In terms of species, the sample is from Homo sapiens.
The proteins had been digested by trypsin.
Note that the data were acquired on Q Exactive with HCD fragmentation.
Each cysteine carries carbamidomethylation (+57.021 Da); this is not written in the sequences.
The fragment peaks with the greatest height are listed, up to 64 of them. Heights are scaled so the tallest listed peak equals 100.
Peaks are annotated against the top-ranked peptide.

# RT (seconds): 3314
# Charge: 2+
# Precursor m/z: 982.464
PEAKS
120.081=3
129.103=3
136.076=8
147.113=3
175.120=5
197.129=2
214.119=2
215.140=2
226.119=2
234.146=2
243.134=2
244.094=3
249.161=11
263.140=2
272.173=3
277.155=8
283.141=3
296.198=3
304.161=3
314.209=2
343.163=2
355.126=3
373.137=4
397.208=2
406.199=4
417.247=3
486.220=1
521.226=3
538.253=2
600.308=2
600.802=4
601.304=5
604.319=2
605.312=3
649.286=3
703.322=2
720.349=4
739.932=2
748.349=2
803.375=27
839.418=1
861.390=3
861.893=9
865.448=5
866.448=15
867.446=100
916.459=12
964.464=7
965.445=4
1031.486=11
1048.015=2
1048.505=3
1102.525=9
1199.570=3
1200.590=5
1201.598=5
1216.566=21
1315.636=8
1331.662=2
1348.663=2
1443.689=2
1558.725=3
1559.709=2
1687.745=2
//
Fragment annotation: 136.076: imm. Y; 175.120: y1; 249.161: a2; 277.155: b2; 304.161: y2; 343.163: internal DQV; 355.126: internal EDQ-H2O; 373.137: internal EDQ; 397.208: internal ADLP; 406.199: b3; 417.247: y3; 486.220: internal LEDQ; 521.226: b4; 649.286: b5; 748.349: b6; 803.375: y6; 916.459: y7; 1031.486: y8; 1102.525: y9; 1216.566: y10; 1315.636: y11; 1443.689: y12; 1558.725: y13
Match: YLEDQVNADLPCEIER
P(correct): 0.99
Other candidates: none close
Monoisotopic mass: 1962.8993 Da
Bonds covered: 12 of 15
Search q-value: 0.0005
Source protein: Phosphoenolpyruvate carboxykinase, cytosolic [GTP] (PCK1, P35558)
Taxon: Homo sapiens
Stretches of unproven order: Y1-L2, P11-E13